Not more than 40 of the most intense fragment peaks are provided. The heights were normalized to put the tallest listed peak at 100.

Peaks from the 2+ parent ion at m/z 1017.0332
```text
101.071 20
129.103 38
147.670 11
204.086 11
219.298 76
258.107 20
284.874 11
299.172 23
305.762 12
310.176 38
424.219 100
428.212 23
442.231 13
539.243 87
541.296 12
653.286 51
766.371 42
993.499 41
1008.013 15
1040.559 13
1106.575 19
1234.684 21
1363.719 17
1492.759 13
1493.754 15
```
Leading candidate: VAQELEEKLNILNN[Deamidated]NYK, probability 65%; or VAQELEEKLNILNNN[Deamidated]YK, probability 30%
From protein: Apolipoprotein L1 (APOL1, O14791)
Organism: Homo sapiens
Peaks accounted for, taking the likeliest candidate:
```text
101.071 20 [immonium Q]
129.103 38 [y1-H2O]
147.670 11 [none]
204.086 11 [none]
219.298 76 [none]
258.107 20 [internal QE]
284.874 11 [none]
299.172 23 [b3]
305.762 12 [none]
310.176 38 [y2]
424.219 100 [y3]
428.212 23 [b4]
442.231 13 [internal AQEL]
539.243 87 [y4]
541.296 12 [b5]
653.286 51 [y5]
766.371 42 [y6]
993.499 41 [y8]
1008.013 15 [parent-H2O^2]
1040.559 13 [b9]
1106.575 19 [y9]
1234.684 21 [y10]
1363.719 17 [y11]
1492.759 13 [y12]
1493.754 15 [y12+i]
```

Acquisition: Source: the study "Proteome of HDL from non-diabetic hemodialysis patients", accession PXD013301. In terms of species, the sample is from Homo sapiens. Cleaved with trypsin. Mass spectrometer used: Q Exactive.